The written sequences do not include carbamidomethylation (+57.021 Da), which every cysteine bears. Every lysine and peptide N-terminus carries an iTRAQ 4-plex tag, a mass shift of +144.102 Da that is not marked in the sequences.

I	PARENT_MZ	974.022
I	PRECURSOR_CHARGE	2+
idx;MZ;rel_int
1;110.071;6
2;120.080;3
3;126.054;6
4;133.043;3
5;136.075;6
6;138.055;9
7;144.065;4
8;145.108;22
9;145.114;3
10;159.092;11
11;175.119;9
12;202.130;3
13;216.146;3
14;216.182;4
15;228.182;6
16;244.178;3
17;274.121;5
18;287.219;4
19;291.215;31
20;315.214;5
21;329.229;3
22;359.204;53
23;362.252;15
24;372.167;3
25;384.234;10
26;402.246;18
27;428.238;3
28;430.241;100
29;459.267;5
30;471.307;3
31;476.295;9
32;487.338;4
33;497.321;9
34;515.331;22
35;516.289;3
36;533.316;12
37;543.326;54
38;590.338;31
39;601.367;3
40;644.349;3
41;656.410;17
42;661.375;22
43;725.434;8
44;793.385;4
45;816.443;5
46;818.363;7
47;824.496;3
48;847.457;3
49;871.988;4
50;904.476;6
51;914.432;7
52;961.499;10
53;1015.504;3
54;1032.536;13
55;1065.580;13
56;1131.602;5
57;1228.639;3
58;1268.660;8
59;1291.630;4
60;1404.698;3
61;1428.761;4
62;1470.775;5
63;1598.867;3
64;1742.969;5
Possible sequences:
  VDAILCVAGGWAGGNAK (prob. 99%)
Modified residues: only the fixed ones | Molecular formula: C80[13C]6H139N23[15N]2O24S | Theoretical neutral mass: 1946.0288 Da | Backbone bonds with an ion: 16 of 16 | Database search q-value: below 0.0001 | Neutral mass: 1946.029 Da
Assignments: {"133.043": "immonium C(cam)", "145.108": "tag ion", "159.092": "immonium W", "216.182": "a1", "244.178": "b1", "274.121": "internal LC", "291.215": "y1", "359.204": "b2", "362.252": "y2", "372.167": "internal AGGW", "402.246": "a3", "430.241": "b3", "459.267": "y3-NH3", "476.295": "y3", "515.331": "a4", "516.289": "y4-NH3", "533.316": "y4", "543.326": "b4", "590.338": "y5", "644.349": "y6-NH3", "656.410": "b5", "661.375": "y6", "816.443": "b6", "847.457": "y7", "904.476": "y8", "961.499": "y9", "1015.504": "y10-NH3", "1032.536": "y10", "1131.602": "y11", "1268.660": "b11-H2O", "1291.630": "y12"}

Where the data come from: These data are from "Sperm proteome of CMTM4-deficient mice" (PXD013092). Sample organism: Mus musculus. Peptides were generated by digestion with trypsin. Spectrometer: Q Exactive.